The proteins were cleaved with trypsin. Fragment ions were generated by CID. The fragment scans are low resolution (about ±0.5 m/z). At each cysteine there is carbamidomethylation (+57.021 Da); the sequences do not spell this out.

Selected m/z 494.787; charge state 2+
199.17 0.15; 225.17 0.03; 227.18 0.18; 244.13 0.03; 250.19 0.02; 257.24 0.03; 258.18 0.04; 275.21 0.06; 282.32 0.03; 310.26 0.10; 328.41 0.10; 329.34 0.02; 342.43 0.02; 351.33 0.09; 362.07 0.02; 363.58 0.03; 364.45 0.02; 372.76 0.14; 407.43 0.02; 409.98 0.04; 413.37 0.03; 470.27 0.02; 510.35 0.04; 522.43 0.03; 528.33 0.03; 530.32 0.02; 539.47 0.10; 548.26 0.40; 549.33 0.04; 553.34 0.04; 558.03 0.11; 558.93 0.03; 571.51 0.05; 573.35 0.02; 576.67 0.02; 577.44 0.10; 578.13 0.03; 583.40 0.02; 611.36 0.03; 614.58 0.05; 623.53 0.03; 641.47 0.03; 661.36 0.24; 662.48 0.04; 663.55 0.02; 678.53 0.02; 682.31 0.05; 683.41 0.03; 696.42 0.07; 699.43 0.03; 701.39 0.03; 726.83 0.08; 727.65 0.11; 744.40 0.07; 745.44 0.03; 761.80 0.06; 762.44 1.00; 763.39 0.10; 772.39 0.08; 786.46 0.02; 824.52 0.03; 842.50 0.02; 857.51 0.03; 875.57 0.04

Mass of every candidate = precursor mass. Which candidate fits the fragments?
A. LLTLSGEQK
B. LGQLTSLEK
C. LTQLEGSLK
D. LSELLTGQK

Answer: A
b and y ions that find a matching peak: 9 for A, 4 for B, 2 for C and 3 for D.

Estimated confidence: 99%
Fragment matches:
199.17  a2
227.18  b2
258.18  y2-NH3
275.21  y2
310.26  b3-H2O
328.41  b3
372.76  y7-H2O²⁺
413.37  a4
510.35  b5-H2O
528.33  b5
530.32  y5-H2O
548.26  y5
549.33  y5 M+1
661.36  y6
662.48  y6 M+1
696.42  b7-H2O
744.40  y7-H2O
762.44  y7
763.39  y7 M+1
824.52  b8-H2O
842.50  b8
857.51  y8-H2O
875.57  y8